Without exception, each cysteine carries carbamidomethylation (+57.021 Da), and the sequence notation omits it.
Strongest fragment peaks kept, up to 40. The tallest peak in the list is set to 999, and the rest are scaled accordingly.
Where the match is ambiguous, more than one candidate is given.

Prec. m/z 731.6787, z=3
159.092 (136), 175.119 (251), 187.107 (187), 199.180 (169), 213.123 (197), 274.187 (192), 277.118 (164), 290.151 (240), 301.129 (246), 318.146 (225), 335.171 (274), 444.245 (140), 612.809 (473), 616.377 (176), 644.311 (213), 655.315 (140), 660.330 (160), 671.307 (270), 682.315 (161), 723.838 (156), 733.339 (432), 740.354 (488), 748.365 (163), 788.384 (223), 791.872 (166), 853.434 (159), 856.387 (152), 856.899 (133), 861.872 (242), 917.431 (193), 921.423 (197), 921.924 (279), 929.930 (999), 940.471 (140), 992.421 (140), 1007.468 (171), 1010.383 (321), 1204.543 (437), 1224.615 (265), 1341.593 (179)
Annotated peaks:
* 175.119 = y1
* 274.187 = y2
* 660.330 = y5
* 788.384 = y6
* 917.431 = y7
* 1204.543 = y10
* 1341.593 = y11
* 671.307 = y11(2+)
* 791.872 = y13(2+)
* 856.387 = y14(2+)
* 929.930 = y15(2+)
* 335.171 = b2
* 921.423 = y15-17(2+)
* 318.146 = b2-17
* 277.118 = internal FE
* 921.924 = y15-17(2+) M+1
Call: [+43.0058]-YKFELQHGTEEQQEEVR
Match probability: 0.99
Modifications: carbamylation on the N-terminus
Chemical formula: C94H141N27O34
Bonds covered: 10 of 16
Source protein: Pre-mRNA-processing factor 6 (PRPF6, O94906)
Position in protein: 882-898
Organism: Homo sapiens
Precursor neutral mass: 2192.014 Da
Residues the ladder does not order: Y1-K2, L5-Q6, G8-E10, Q13-E15

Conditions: The sample was prepared from Homo sapiens. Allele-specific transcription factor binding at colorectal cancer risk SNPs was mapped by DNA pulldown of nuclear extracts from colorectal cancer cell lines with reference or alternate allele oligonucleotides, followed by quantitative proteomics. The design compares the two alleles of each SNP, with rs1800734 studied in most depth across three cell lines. The sample: strain: LoVo. Fragment ions were generated by HCD.